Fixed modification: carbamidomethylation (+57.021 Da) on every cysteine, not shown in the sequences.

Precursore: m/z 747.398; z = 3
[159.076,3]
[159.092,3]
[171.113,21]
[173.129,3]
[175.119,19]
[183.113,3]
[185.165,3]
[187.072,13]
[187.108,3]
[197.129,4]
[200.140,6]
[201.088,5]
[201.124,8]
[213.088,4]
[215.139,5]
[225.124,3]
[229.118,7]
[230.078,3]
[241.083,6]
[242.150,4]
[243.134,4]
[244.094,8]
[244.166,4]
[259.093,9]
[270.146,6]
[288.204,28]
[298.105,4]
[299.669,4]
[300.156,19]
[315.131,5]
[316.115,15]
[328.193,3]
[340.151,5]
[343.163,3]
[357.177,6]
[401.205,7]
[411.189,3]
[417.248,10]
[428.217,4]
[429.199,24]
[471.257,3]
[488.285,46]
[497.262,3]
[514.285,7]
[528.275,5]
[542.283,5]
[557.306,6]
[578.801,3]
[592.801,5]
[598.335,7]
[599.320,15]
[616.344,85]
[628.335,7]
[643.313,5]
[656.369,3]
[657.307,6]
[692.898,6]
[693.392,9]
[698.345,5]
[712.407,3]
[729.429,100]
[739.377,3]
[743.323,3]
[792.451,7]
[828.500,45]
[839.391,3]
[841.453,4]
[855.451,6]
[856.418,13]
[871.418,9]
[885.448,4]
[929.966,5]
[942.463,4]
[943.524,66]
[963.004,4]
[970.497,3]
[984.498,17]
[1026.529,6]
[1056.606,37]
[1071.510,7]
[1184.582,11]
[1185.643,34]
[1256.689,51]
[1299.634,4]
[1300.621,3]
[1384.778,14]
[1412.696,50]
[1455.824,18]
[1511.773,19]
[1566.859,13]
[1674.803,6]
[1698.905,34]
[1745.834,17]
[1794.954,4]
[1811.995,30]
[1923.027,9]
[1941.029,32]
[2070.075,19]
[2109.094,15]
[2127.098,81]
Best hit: LGEELDQAKAELDVLQAEIR
P(correct): 99%
Formula: C96H162N26O35
Monoisotopic mass: 2239.1696 Da
Share of listed intensity explained: 88%
Cleavages seen: 19 of 19
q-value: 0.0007
From protein: Serine--tRNA ligase (serS, A0A7H8UIK7)
Position in protein: 78-97
Observed mass: 2239.172 Da
Order not fixed by the main ion series: none
Annotated peaks:
159.076,internal-GE-CO
171.113,b(2)+
175.119,y(1)+
187.072,internal-GE
200.140,internal-AK
201.088,internal-AE
201.124,internal-LD-CO
215.139,internal-EL-CO
225.124,internal-EL-H2O
229.118,internal-LD
241.083,internal-EE-H2O
242.150,internal-LQ
243.134,internal-EL
244.094,internal-DQ
259.093,internal-EE
288.204,y(2)+
298.105,internal-GEE-H2O
299.669,y(5)-H2O++
300.156,b(3)+
315.131,internal-DQA
316.115,internal-GEE
357.177,internal-LDQ
401.205,a(4)+
411.189,b(4)-H2O+
417.248,y(3)+
428.217,internal-LDQA
429.199,b(4)+
471.257,y(4)-NH3+
488.285,y(4)+
514.285,a(5)+
528.275,b(10)++
542.283,b(5)+
592.801,b(11)++
598.335,y(5)-H2O+
599.320,y(5)-NH3+
616.344,y(5)+
657.307,b(6)+
692.898,y(12)++
698.345,b(13)-NH3++
712.407,y(6)-NH3+
729.429,y(6)+
792.451,y(14)++
828.500,y(7)+
839.391,b(8)-NH3+
841.453,y(15)-NH3++
856.418,b(8)+
943.524,y(8)+
984.498,b(9)+
1026.529,y(18)-H2O++
1056.606,y(9)+
1184.582,b(11)+
1185.643,y(10)+
1256.689,y(11)+
1384.778,y(12)+
1412.696,b(13)+
1455.824,y(13)+
1511.773,b(14)+
1566.859,y(14)-NH3+
1698.905,y(15)+
1794.954,y(16)-NH3+
1811.995,y(16)+
1923.027,y(17)-H2O+
1941.029,y(17)+
2070.075,y(18)+
2109.094,y(19)-H2O+
2127.098,y(19)+

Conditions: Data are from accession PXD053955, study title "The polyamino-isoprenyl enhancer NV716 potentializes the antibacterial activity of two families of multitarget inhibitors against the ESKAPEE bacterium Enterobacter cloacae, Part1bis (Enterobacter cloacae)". Source organism: Enterobacter cloacae. Proteins were cut into peptides with trypsin. Mass spectrometer used: Q Exactive Plus. Note that fragments of known charge are reported as if singly charged.